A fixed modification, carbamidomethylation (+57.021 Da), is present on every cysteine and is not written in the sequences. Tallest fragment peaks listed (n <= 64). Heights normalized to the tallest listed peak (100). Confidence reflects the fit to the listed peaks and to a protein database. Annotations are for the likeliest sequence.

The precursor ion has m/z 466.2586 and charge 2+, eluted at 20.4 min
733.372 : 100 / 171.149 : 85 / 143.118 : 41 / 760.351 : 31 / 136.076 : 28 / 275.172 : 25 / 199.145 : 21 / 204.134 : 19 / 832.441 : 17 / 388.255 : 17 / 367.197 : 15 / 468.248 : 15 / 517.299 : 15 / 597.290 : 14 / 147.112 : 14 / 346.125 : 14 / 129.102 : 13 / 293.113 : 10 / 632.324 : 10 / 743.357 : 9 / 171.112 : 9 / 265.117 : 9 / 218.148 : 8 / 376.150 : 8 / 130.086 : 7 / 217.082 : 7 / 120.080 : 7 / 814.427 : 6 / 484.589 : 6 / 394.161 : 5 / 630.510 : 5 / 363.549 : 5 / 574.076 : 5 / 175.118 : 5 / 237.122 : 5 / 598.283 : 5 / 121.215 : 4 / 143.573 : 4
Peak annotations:
y1 +K: 147.112
y2 +A: 218.148
y3 +G: 275.172
y4 +I: 388.255
y5 +E: 517.299
y6 +D: 632.324
y7 +T: 733.372
y8 +V: 832.441
b2 +VV: 199.145
y1-H2O: 129.102
y1-NH3: 130.086
y8-H2O: 814.427
a2: 171.149
internal-IG-CO: 143.118
internal-IG: 171.112
internal-TD: 217.082
internal-TDE: 346.125
Putative peptide: VVTDEIGAK
Certainty: high, 99%
Molecular formula: C40H70N10O15; Theoretical neutral mass: 930.5022 Da; Precursor error: +0.5 ppm; Matched intensity: 66%; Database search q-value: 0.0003; Stretches of unproven order: none

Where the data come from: The proteins underwent trypsin digestion. Peptides were fragmented with HCD and the spectra were recorded on Q Exactive HF.